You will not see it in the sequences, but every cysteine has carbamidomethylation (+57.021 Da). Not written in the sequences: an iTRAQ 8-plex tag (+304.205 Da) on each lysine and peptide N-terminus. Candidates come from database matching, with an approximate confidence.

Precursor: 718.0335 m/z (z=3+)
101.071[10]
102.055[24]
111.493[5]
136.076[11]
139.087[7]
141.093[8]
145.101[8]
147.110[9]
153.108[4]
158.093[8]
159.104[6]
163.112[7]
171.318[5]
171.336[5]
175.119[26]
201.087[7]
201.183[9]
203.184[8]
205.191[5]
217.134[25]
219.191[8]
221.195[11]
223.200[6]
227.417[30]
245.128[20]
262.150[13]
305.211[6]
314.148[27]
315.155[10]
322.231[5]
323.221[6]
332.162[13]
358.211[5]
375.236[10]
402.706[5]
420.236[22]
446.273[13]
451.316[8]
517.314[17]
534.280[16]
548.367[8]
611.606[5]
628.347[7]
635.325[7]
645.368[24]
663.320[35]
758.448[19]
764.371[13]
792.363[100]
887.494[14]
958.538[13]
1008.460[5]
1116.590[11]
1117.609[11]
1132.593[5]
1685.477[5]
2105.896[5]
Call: DNEEPFSAAEIQAALSR
Probability: 99%
Theoretical neutral mass: 2151.0751 Da
Error: +1.7 ppm
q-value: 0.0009
Precursor neutral mass: 2151.079 Da
Order taken from the database: P5-F6, S7-A8
Ion assignments: 792.363 b4, 663.320 b3, 314.148 internal-PFS-H2O, 175.119 y1, 102.055 E immonium, 645.368 y6, 420.236 b1, 245.128 y2-NH3, 758.448 y7, 517.314 y5, 534.280 b2, 887.494 y8, 958.538 y9, 262.150 y2, 446.273 y4, 332.162 internal-PFS, 764.371 a4, 1116.590 y11, 375.236 y3, 101.071 Q immonium, 158.093 y1-NH3, 635.325 a3, 628.347 y6-NH3, 201.087 internal-AE, 305.211 cleaved tag, 358.211 y3-NH3

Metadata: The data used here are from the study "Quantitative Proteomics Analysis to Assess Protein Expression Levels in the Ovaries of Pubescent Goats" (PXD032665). Sample origin: Capra hircus. Proteins were digested with trypsin. These spectra were measured on Q Exactive HF.